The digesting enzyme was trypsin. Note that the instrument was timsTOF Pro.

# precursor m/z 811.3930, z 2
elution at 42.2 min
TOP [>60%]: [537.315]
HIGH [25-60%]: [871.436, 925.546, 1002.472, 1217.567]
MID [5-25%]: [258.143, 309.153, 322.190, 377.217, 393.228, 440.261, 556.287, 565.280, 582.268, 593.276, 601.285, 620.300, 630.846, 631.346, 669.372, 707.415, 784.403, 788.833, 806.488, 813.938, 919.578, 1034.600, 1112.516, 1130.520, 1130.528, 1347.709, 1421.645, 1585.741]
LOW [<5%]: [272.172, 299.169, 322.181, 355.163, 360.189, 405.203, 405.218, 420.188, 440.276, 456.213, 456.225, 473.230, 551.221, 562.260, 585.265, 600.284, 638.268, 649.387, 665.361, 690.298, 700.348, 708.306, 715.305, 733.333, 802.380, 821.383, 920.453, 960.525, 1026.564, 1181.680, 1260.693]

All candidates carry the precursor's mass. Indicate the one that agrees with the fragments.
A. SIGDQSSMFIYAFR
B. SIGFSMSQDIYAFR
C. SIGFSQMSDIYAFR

C fits best. The matched b and y ions number 6 for A, 10 for B and 13 for C.

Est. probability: 99%
Assigned peaks: 871.44 is y7, 1217.57 is y10, 1002.47 is y8, 556.29 is y4, 669.37 is y5, 1130.53 is y9, 377.22 is a4, 784.40 is y6, 1421.65 is y12, 393.23 is y3, 258.14 is b3, 1112.52 is y9-H2O, 620.30 is b6, 322.19 is y2, 420.19 is internal GFSQ, 600.28 is y10-H2O 2+, 405.22 is b4, 733.33 is b7-H2O, 802.38 is parent-H2O 2+